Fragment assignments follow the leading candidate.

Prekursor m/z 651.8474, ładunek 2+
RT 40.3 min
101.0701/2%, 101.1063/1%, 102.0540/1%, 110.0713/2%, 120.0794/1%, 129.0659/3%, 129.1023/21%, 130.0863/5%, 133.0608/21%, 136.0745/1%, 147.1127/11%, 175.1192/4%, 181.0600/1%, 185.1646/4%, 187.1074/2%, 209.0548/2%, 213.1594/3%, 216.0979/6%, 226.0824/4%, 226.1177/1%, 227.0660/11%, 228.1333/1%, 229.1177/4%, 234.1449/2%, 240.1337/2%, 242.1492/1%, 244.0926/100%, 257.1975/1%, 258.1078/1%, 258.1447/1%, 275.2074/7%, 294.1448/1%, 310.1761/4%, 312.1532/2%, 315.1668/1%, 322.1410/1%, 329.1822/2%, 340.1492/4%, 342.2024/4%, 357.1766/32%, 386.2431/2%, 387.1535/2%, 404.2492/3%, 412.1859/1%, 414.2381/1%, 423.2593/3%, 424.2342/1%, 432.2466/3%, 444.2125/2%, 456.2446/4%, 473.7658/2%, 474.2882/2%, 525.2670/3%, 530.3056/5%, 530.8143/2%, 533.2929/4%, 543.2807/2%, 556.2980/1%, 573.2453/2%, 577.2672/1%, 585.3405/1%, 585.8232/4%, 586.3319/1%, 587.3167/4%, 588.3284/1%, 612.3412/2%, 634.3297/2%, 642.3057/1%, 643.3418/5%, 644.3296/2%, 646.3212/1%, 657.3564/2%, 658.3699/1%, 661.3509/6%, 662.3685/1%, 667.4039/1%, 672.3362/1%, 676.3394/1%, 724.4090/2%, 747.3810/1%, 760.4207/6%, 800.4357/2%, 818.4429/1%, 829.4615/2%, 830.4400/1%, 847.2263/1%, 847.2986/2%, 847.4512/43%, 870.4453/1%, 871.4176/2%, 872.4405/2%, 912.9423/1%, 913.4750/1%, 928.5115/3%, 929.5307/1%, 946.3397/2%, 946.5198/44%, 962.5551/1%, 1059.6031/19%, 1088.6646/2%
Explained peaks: y1 +K at 147.1127; y2 +K at 275.2074; y3 +E at 404.2492; y4 +E at 533.2929; y5 +Q at 661.3509; y6 +V at 760.4207; y7 +S at 847.4512; y7++ at 424.2342; y8 +V at 946.5198; y8++ at 473.7658; y9 +I at 1059.6031; y9++ at 530.3056; b2 +DQ at 244.0926; b3 +I at 357.1766; b4 +V at 456.2446; b5 +S at 543.2807; y1-H2O at 129.1023; y1-NH3 at 130.0863; y2-H2O at 257.1975; y3-H2O at 386.2431; y5-NH3 at 644.3296; y8-H2O at 928.5115; y10-NH3++ at 585.8232; b2-H2O at 226.0824; b2-NH3 at 227.0660; b3-NH3 at 340.1492; b5-H2O at 525.2670; a2 at 216.0979; a3 at 329.1822; int IV-CO at 185.1646; int VS at 187.1074; int IV at 213.1594; int VQ at 228.1333; int EK-H2O at 240.1337; int QI at 242.1492; int QE at 258.1078; int EK at 258.1447; int SVQ at 315.1668; int QEE at 387.1535; imm. Q at 101.0701; imm. K at 101.1063; imm. E at 102.0540
Peptide: DQIVSVQEEKK
Est. probability: 99%
Error: -1.9 ppm
Share of listed intensity explained: 75%
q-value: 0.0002
Measured neutral mass: 1301.680 Da

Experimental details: Organisms in this study: Homo sapiens and Mus musculus. Digested with trypsin. Spectrometer: Q Exactive.